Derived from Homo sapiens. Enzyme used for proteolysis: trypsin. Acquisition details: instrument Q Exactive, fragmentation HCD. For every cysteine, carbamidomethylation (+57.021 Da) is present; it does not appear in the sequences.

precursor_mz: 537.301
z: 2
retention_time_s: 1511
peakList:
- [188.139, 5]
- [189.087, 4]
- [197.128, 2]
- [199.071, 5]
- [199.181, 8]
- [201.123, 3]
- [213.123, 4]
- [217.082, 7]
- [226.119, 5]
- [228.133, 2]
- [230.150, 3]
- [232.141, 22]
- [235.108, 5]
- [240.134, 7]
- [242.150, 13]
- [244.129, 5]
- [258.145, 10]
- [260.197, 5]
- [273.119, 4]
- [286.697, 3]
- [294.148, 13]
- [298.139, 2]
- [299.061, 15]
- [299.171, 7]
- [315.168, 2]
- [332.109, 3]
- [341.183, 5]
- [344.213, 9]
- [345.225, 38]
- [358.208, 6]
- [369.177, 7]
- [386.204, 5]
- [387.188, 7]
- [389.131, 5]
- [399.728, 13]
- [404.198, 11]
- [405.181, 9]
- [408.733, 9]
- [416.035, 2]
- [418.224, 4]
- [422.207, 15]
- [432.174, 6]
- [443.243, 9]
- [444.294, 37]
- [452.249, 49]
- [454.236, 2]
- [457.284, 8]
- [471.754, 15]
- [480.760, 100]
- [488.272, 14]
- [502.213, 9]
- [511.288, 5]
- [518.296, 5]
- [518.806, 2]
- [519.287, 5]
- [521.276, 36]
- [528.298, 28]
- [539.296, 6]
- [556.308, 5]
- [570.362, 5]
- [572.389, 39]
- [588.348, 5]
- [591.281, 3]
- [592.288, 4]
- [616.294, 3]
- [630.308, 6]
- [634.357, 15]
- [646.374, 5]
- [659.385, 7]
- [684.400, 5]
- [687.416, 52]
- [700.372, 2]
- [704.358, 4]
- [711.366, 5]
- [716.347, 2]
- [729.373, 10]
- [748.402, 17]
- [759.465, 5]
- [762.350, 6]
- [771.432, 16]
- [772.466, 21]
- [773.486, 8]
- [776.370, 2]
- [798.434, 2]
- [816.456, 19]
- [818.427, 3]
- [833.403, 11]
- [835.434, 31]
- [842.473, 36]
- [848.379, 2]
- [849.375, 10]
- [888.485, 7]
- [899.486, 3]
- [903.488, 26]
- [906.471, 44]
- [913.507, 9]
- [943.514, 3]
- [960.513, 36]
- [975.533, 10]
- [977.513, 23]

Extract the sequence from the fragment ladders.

The precursor at m/z 537.301 with charge 2+ has a neutral mass of 1072.587 Da.

Here is the y series, read from the C-terminus and starting from water plus a proton (19.018):
y2 232.141: +213.123 = a mass that would fit G + R, or N + V
y3 345.225: +113.084 = L/I
y4 444.294: +99.069 = V
y5 572.389: +128.095 = K
y6 687.416: +115.027 = D
y7 816.456: +129.040 = E
y8 903.488: +87.032 = S
y9 960.513: +57.025 = G
Spacing between the final y ion and MH+: 113.08 = L/I

Reading from the N-terminal end, the b series starts at a proton (1.007):
b(n) 258.145: +257.138 = a mass that would fit E + K, or R + T
b(n) 387.188: +129.043 = E
b(n) 502.213: +115.025 = D
b(n) 630.308: +128.095 = K
b(n) 729.373: +99.065 = V
b(n) 899.486: +170.113 = a mass that would fit A + V, or G + L/I
From the last b ion to the whole peptide (MH+ - H2O): 156.10 = R

Given the precursor mass, the b ion at 899.486 and the y ion at 232.141 break bonds that are 57.02 apart: G

The matched peptide is LGSEDKVLGR, calculated mass 1072.588 Da. The ladders do not distinguish L from I.

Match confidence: firm
Peak labels:
- int. SE-CO, 189.087
- int. SE-H2O, 199.071
- int. SE, 217.082
- a3, 230.150
- y2, 232.141
- b3-H2O, 240.134
- int. DK, 244.129
- b3, 258.145
- y5^2, 286.697
- int. SED, 332.109
- y6^2, 344.213
- y3, 345.225
- b4-H2O, 369.177
- b4, 387.188
- int. GSED, 389.131
- y7-H2O^2, 399.728
- y7^2, 408.733
- y8-H2O^2, 443.243
- y4, 444.294
- y8^2, 452.249
- y9-H2O^2, 471.754
- y9^2, 480.760
- b5, 502.213
- parent-H2O^2, 528.298
- y5, 572.389
- b6, 630.308
- y6, 687.416
- b7-H2O, 711.366
- b7, 729.373
- y7, 816.456
- b9, 899.486
- y8, 903.488
- y9, 960.513